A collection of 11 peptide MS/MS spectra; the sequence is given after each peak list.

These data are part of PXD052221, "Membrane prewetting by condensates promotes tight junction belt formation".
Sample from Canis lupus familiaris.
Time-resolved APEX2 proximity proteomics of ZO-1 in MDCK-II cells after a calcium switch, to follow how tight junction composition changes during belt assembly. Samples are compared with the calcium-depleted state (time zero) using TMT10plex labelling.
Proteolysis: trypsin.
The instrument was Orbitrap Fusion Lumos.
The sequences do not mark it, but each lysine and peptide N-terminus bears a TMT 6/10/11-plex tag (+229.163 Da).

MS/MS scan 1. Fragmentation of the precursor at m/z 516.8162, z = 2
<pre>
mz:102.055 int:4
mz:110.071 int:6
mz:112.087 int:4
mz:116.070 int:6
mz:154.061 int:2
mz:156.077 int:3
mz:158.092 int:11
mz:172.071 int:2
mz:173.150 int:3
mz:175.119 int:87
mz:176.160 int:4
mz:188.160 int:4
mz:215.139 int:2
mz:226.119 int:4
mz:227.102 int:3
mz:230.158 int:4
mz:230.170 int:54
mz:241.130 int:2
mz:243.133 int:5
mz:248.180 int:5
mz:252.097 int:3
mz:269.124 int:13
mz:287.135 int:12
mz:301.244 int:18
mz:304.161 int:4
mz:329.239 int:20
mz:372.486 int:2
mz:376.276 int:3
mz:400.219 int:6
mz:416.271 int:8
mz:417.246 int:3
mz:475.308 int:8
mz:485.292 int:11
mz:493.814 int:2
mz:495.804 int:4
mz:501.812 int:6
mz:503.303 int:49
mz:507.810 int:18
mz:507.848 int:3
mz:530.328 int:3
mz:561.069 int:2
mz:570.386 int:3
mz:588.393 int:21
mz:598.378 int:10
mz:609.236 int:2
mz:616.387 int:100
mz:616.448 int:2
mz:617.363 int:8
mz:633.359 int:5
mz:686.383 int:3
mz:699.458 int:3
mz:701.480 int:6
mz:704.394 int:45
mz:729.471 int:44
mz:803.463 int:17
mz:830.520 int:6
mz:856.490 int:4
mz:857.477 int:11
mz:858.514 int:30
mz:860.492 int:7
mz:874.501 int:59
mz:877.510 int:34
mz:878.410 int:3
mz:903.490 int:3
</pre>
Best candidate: VSSLIER
Confidence: high, 99%
Error: +0.0 ppm
Cleavages seen: 6 of 6
Marked peaks:
m/z 616.387: b4
m/z 175.119: y1
m/z 230.170: intact tag
m/z 503.303: b3
m/z 704.394: y6
m/z 729.471: b5
m/z 858.514: b6
m/z 588.393: a4
m/z 329.239: b1
m/z 507.810: precursor-H2O++
m/z 301.244: a1
m/z 287.135: y2-NH3
m/z 158.092: y1-NH3
m/z 485.292: b3-H2O
m/z 598.378: b4-H2O
m/z 416.271: b2
m/z 475.308: a3
m/z 617.363: y5
m/z 400.219: y3-NH3
m/z 830.520: a6
m/z 701.480: a5
m/z 243.133: IE internal
m/z 112.087: Imm-R-NH3
m/z 102.055: Imm-E
m/z 304.161: y2
m/z 530.328: y4
m/z 686.383: y6-H2O
m/z 417.246: y3
m/z 215.139: IE-CO internal

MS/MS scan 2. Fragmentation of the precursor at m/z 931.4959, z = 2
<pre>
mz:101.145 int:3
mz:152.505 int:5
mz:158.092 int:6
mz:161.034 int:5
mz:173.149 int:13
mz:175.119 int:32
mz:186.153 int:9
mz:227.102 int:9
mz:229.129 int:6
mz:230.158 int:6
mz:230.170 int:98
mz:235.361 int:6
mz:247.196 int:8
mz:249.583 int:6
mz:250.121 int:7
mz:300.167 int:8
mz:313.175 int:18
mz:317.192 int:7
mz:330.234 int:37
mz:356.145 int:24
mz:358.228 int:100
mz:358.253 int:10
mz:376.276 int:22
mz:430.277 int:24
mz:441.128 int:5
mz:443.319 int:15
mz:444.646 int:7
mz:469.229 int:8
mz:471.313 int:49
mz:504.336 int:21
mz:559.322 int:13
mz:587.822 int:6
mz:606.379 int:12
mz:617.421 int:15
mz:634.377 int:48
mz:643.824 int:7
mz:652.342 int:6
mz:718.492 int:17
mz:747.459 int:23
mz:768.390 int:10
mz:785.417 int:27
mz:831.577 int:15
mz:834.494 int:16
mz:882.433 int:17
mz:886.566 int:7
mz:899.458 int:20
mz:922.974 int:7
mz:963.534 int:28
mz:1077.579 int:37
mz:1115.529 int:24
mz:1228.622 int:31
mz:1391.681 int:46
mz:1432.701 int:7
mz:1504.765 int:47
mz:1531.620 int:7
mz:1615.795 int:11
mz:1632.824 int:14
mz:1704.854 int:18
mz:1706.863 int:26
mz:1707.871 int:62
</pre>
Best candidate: QIYLSENPEEIAAR
Confidence: high, 99%
Error: -0.6 ppm
Cleavages seen: 11 of 13
Marked peaks:
m/z 358.228: b1
m/z 230.170: intact tag
m/z 471.313: b2
m/z 634.377: b3
m/z 1504.765: y13
m/z 1391.681: y12
m/z 330.234: a1
m/z 1077.579: b7
m/z 175.119: y1
m/z 1228.622: y11
m/z 963.534: b6
m/z 785.417: y7
m/z 1115.529: y10
m/z 356.145: PEE internal
m/z 430.277: y4
m/z 747.459: b4
m/z 899.458: y8
m/z 882.433: y8-NH3
m/z 834.494: b5
m/z 443.319: a2
m/z 559.322: y5
m/z 606.379: a3
m/z 768.390: y7-NH3
m/z 227.102: PE internal
m/z 300.167: y3-NH3
m/z 469.229: PEEI internal
m/z 317.192: y3
m/z 922.974: precursor-NH3++
m/z 158.092: y1-NH3
m/z 229.129: y2-NH3

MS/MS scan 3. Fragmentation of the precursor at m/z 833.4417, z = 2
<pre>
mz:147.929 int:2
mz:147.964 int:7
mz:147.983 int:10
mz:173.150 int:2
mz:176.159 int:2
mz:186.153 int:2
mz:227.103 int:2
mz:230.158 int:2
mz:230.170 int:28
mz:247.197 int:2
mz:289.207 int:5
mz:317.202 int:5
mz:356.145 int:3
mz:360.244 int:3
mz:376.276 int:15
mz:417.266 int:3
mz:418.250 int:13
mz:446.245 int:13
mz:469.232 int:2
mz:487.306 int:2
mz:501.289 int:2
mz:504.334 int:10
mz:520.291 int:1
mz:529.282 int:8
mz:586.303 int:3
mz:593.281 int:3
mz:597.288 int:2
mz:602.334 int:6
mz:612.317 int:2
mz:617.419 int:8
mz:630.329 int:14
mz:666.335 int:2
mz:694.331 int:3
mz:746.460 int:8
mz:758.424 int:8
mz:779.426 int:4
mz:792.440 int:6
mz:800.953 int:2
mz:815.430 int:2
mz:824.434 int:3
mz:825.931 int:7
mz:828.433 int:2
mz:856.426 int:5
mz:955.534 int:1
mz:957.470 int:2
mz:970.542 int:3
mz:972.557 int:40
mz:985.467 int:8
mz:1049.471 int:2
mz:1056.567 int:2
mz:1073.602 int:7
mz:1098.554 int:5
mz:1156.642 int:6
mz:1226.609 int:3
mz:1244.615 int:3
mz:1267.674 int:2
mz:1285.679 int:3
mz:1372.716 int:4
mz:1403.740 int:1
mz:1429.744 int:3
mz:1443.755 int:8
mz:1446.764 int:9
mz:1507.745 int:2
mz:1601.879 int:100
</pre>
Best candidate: SEM(+15.99)TPEELQK
Confidence: high, 99%
Error: -0.5 ppm
Cleavages seen: 8 of 9
Marked peaks:
m/z 972.557: y6
m/z 230.170: intact tag
m/z 376.276: y1
m/z 630.329: b4-CH4SO
m/z 446.245: b2
m/z 418.250: a2
m/z 504.334: y2
m/z 529.282: b3-CH4SO
m/z 985.467: b7-CH4SO
m/z 617.419: y3
m/z 746.460: y4
m/z 1073.602: y7
m/z 1156.642: y8-CH4SO
m/z 856.426: b6-CH4SO
m/z 317.202: b1
m/z 1098.554: b8-CH4SO
m/z 289.207: a1
m/z 824.434: precursor-H2O++
m/z 1285.679: y9-CH4SO
m/z 593.281: b3
m/z 694.331: b4
m/z 356.145: PEE internal
m/z 1226.609: b9-CH4SO
m/z 469.232: PEEL internal
m/z 487.306: y2-NH3
m/z 1049.471: b7
m/z 597.288: PEELQ internal
m/z 666.335: y9-H2O++
m/z 955.534: y6-NH3

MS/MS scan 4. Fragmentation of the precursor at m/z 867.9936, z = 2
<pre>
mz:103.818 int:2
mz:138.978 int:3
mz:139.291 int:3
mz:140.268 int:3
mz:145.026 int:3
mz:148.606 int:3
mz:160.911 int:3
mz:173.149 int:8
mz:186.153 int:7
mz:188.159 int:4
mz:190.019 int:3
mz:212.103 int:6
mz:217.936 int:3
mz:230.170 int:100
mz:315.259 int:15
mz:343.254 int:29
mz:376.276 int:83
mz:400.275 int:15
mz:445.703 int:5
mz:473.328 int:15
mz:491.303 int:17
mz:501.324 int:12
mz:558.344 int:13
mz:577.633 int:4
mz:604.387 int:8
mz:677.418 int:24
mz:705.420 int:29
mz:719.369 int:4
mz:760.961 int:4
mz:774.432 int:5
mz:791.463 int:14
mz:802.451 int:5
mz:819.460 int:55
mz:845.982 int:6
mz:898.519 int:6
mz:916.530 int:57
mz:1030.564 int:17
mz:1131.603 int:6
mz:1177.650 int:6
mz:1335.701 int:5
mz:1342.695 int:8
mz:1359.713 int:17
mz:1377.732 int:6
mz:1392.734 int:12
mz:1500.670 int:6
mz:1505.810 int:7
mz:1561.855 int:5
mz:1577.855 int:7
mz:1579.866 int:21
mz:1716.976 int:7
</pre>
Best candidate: LGTGFNPNTLDK
Confidence: high, 99%
Error: +0.5 ppm
Cleavages seen: 10 of 11
Marked peaks:
m/z 230.170: intact tag
m/z 376.276: y1
m/z 916.530: y6
m/z 819.460: b6
m/z 343.254: b1
m/z 705.420: b5
m/z 677.418: a5
m/z 491.303: y2
m/z 1359.713: b11
m/z 1030.564: b8
m/z 400.275: b2
m/z 315.259: a1
m/z 473.328: a3
m/z 791.463: a6
m/z 558.344: b4
m/z 1392.734: y11
m/z 501.324: b3
m/z 604.387: y3
m/z 1342.695: b11-NH3
m/z 1177.650: y8
m/z 212.103: NP internal
m/z 1131.603: b9
m/z 898.519: y6-H2O
m/z 802.451: y5-NH3
m/z 1335.701: y10

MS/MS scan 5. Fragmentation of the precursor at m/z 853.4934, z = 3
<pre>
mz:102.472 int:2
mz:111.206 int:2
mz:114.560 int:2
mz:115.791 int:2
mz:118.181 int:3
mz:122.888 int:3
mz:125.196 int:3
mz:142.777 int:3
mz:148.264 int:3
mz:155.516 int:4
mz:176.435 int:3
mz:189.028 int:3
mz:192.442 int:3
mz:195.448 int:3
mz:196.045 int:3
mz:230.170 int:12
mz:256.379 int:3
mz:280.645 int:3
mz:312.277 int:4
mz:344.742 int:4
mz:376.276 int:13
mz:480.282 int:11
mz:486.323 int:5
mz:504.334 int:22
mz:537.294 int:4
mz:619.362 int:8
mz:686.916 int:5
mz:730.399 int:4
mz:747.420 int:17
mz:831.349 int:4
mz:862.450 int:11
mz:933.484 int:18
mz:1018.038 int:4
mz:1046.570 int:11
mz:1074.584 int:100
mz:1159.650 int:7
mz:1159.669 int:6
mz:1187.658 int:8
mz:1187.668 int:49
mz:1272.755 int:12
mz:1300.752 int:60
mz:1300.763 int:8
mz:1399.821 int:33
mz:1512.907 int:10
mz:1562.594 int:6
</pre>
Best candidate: KEQDDLLVLLADQDQK
Confidence: high, 99%
Error: +0.5 ppm
Cleavages seen: 12 of 15
Marked peaks:
m/z 1074.584: b5
m/z 1300.752: b7
m/z 1187.668: b6
m/z 1399.821: b8
m/z 504.334: y2
m/z 933.484: y6
m/z 747.420: y4
m/z 376.276: y1
m/z 1272.755: a7
m/z 230.170: intact tag
m/z 480.282: b4++
m/z 1046.570: y7
m/z 862.450: y5
m/z 1512.907: b9
m/z 619.362: y3
m/z 1159.650: y8
m/z 1159.669: a6
m/z 486.323: y2-H2O
m/z 730.399: y4-NH3

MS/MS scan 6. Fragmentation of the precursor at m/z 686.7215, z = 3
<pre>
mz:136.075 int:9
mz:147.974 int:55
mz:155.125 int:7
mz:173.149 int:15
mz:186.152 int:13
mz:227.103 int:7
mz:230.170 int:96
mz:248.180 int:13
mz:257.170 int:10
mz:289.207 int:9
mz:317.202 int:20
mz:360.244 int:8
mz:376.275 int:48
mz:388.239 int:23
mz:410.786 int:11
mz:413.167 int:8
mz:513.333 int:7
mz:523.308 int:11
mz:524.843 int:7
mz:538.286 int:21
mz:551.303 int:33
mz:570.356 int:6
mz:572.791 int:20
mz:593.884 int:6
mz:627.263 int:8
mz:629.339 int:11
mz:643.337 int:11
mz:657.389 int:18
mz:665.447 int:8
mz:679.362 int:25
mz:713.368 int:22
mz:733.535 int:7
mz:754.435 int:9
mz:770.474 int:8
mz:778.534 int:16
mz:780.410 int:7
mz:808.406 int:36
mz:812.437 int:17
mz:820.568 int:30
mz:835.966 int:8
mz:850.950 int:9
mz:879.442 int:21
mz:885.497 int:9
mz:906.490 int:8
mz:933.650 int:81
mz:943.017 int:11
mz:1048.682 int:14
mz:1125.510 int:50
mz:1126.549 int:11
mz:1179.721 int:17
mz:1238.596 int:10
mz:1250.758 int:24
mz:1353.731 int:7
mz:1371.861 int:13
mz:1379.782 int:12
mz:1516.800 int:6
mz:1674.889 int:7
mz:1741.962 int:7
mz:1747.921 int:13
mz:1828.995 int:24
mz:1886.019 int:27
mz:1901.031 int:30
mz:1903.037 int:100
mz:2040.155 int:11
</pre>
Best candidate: SAYQEAMDISKK
Confidence: high, 99%
Error: -0.4 ppm
Cleavages seen: 11 of 11
Marked peaks:
m/z 230.170: intact tag
m/z 933.650: y4
m/z 1125.510: b8
m/z 376.275: y1
m/z 808.406: b5
m/z 551.303: b3
m/z 820.568: y3
m/z 679.362: b4
m/z 1250.758: y7
m/z 388.239: b2
m/z 879.442: b6
m/z 317.202: b1
m/z 1179.721: y6
m/z 1048.682: y5
m/z 410.786: y3++
m/z 523.308: a3
m/z 1238.596: b9
m/z 754.435: y9++
m/z 136.075: Imm-Y
m/z 289.207: a1
m/z 360.244: a2
m/z 835.966: y10++
m/z 780.410: a5
m/z 1741.962: y11
m/z 524.843: y5++
m/z 733.535: y2

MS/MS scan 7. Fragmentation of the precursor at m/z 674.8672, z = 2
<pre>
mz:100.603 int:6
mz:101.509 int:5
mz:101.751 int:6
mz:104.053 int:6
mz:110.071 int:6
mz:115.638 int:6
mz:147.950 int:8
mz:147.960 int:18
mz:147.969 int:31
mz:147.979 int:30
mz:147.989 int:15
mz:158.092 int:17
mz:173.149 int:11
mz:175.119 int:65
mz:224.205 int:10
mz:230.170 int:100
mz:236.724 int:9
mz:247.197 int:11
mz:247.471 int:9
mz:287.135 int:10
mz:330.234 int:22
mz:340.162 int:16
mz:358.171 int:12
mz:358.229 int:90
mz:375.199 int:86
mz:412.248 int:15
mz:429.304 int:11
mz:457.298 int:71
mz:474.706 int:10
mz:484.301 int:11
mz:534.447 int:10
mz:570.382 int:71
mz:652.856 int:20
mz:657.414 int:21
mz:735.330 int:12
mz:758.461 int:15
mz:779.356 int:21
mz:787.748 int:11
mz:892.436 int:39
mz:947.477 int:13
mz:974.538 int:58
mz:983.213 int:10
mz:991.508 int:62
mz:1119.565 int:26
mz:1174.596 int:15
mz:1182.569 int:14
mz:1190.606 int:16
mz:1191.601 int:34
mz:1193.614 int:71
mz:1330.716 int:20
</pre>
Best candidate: QVISTTDAER
Confidence: high, 99%
Error: +0.1 ppm
Cleavages seen: 7 of 9
Marked peaks:
m/z 230.170: intact tag
m/z 358.229: b1
m/z 375.199: y3
m/z 457.298: b2
m/z 570.382: b3
m/z 175.119: y1
m/z 991.508: y9
m/z 974.538: b7
m/z 892.436: y8
m/z 330.234: a1
m/z 657.414: b4
m/z 779.356: y7
m/z 158.092: y1-NH3
m/z 758.461: b5
m/z 358.171: y3-NH3
m/z 429.304: a2
m/z 287.135: y2-NH3

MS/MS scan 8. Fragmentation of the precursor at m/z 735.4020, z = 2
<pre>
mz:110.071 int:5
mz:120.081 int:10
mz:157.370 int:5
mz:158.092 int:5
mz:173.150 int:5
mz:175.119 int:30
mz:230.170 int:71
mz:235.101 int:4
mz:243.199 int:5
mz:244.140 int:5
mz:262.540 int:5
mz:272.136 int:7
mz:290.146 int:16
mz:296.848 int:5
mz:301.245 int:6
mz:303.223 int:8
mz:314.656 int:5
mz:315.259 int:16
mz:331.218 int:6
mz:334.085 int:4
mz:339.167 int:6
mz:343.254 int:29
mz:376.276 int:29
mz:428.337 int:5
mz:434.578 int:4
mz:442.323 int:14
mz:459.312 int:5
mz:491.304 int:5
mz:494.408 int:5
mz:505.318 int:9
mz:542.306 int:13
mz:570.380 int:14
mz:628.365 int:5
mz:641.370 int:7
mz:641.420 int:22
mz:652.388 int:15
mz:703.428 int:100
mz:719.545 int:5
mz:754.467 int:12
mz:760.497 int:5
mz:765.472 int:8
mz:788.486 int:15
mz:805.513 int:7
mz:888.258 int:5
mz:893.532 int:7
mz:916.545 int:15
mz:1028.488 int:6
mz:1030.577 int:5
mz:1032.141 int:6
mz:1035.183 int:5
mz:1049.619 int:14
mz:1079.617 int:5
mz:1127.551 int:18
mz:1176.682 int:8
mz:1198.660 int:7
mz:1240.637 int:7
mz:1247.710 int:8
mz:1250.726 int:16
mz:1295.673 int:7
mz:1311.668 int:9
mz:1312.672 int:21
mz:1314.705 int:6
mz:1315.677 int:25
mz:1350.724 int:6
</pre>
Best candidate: LVQAFQYTDR
Confidence: high, 99%
Error: +1.2 ppm
Cleavages seen: 9 of 9
Marked peaks:
m/z 230.170: intact tag
m/z 175.119: y1
m/z 343.254: b1
m/z 641.420: b4
m/z 1127.551: y9
m/z 290.146: y2
m/z 315.259: a1
m/z 788.486: b5
m/z 916.545: b6
m/z 570.380: b3
m/z 442.323: b2
m/z 120.081: Imm-F
m/z 272.136: y2-H2O
m/z 1295.673: b9
m/z 1028.488: y8
m/z 158.092: y1-NH3
m/z 1079.617: b7

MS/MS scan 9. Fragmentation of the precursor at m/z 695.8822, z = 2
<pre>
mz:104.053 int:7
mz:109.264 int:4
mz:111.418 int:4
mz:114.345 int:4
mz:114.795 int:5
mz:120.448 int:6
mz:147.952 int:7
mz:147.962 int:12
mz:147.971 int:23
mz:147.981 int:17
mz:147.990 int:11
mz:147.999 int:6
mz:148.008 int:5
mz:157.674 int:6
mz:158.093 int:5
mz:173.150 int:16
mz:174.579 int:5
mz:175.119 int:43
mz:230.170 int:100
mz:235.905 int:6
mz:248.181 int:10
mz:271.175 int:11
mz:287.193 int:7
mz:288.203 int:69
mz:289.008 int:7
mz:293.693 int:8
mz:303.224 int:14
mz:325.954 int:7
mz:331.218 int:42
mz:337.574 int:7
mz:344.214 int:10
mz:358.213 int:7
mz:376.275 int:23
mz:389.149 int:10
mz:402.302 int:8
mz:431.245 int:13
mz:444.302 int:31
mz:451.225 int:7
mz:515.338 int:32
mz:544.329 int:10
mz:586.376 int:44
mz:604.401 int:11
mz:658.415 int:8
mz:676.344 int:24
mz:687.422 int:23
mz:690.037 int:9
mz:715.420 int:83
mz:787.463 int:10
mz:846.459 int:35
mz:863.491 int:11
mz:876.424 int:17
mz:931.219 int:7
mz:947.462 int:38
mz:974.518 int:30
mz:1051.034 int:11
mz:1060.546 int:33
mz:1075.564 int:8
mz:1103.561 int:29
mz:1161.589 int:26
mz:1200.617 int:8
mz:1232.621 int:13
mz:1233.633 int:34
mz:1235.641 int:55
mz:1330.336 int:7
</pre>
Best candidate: TLAAEMQELR
Confidence: high, 99%
Error: +0.7 ppm
Cleavages seen: 9 of 9
Marked peaks:
m/z 230.170: intact tag
m/z 715.420: b5
m/z 288.203: y2
m/z 586.376: b4
m/z 175.119: y1
m/z 331.218: b1
m/z 947.462: y8
m/z 846.459: b6
m/z 1060.546: y9
m/z 515.338: b3
m/z 444.302: b2
m/z 974.518: b7
m/z 1103.561: b8
m/z 676.344: y5
m/z 687.422: a5
m/z 876.424: y7
m/z 303.224: a1
m/z 271.175: y2-NH3
m/z 389.149: EMQ internal
m/z 1075.564: a8
m/z 104.053: Imm-M
m/z 158.093: y1-NH3

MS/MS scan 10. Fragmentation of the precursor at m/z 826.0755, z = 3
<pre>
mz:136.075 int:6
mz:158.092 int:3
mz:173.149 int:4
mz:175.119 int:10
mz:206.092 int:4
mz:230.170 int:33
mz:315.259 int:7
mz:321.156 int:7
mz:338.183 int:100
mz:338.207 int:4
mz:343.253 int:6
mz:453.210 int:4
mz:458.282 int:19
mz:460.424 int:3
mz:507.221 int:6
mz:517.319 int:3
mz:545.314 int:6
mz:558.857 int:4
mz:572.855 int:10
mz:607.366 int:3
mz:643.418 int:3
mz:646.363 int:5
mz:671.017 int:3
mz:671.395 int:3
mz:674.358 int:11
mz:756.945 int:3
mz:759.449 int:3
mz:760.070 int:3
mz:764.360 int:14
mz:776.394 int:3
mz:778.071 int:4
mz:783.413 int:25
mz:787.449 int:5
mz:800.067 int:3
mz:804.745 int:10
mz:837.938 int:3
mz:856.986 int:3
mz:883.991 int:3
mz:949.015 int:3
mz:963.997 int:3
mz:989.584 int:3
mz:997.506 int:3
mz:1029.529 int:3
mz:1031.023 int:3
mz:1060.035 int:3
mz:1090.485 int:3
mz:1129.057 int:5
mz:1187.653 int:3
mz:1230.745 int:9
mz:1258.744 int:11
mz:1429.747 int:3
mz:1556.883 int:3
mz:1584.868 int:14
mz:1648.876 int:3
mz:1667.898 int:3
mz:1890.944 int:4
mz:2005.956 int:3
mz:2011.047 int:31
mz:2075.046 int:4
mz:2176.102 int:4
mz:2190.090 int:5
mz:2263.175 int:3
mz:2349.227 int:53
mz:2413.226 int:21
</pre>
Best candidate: LDSELKNM(+15.99)QDM(+15.99)VEDYR
Confidence: high, 99%
Error: +0.8 ppm
Cleavages seen: 11 of 15
Marked peaks:
m/z 338.183: y2
m/z 230.170: intact tag
m/z 458.282: b2
m/z 1584.868: b10-CH4SO
m/z 764.360: y6-CH4SO
m/z 1258.744: b7
m/z 674.358: b4
m/z 572.855: b6++
m/z 175.119: y1
m/z 804.745: precursor-CH4SO+++
m/z 1230.745: a7
m/z 321.156: y2-NH3
m/z 315.259: a1
m/z 343.253: b1
m/z 136.075: Imm-Y
m/z 545.314: b3
m/z 646.363: a4
m/z 787.449: b5
m/z 453.210: y3
m/z 2075.046: b14-CH4SO
m/z 1648.876: b10
m/z 158.092: y1-NH3
m/z 517.319: a3
m/z 759.449: a5

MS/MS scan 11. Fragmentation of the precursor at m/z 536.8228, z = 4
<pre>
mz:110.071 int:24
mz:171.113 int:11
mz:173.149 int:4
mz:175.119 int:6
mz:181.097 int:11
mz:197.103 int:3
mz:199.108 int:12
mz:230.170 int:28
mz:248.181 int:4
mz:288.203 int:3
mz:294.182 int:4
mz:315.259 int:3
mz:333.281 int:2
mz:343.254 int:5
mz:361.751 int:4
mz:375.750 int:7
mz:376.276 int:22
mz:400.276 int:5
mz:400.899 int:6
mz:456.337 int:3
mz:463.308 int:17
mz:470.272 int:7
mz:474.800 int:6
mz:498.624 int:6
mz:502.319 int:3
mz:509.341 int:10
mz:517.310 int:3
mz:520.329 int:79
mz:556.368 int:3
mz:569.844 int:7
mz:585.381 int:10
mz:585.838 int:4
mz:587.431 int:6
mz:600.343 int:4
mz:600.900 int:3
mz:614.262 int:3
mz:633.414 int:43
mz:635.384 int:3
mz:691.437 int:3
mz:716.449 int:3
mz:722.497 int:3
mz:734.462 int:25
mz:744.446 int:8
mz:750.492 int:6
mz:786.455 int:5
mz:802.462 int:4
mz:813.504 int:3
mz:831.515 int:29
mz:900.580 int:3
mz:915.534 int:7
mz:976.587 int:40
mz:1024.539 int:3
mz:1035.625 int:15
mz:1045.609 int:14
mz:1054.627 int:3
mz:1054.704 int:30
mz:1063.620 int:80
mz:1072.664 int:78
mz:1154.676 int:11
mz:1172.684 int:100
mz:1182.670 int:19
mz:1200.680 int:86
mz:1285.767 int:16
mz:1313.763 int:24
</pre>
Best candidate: KYPESHLPTLGSK
Confidence: high, 99%
Error: +0.5 ppm
Cleavages seen: 11 of 12
Marked peaks:
m/z 1172.684: a6
m/z 1200.680: b6
m/z 1063.620: b5
m/z 520.329: y3
m/z 633.414: y4
m/z 976.587: b4
m/z 831.515: y6
m/z 230.170: intact tag
m/z 734.462: y5
m/z 110.071: Imm-H
m/z 1313.763: b7
m/z 376.276: y1
m/z 1182.670: b6-H2O
m/z 463.308: y2
m/z 1285.767: a7
m/z 1035.625: a5
m/z 1045.609: b5-H2O
m/z 199.108: PT internal
m/z 171.113: LG internal
m/z 181.097: PT-H2O internal
m/z 375.750: b2++
m/z 400.899: b6+++
m/z 750.492: b2
m/z 587.431: b1
m/z 813.504: y6-H2O
m/z 502.319: y3-H2O
m/z 716.449: y5-H2O
m/z 722.497: a2